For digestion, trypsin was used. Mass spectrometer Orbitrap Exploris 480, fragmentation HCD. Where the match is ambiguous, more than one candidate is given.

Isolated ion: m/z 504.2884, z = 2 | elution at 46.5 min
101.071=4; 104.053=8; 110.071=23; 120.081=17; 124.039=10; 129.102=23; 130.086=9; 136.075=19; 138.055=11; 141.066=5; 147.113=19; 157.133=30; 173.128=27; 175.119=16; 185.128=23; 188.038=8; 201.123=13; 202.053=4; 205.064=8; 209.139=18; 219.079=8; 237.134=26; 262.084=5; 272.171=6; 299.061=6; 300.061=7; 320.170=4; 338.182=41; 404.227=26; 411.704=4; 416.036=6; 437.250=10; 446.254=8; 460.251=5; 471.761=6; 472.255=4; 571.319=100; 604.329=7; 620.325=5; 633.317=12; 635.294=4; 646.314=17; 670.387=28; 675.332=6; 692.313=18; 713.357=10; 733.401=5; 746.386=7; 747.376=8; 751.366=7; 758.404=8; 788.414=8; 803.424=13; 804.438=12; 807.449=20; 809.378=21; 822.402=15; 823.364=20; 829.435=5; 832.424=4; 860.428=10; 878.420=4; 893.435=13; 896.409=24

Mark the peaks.
y1 +R = 175.119, y5 = 571.319, y6 +V = 670.387, y7 +H = 807.449, y7^2 = 404.227, b2 +TV = 201.123, b3 +H = 338.182, b4 +V = 437.250, b3-H2O = 320.170, a2 = 173.128, imm. H = 110.071

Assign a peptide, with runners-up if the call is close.
TVHVPLGER (confidence 90%)
Probably mixed in: ISYGEGVER (2+), giving y4 = 460.251, y6 = 646.314, y7 = 809.378, y8 = 896.409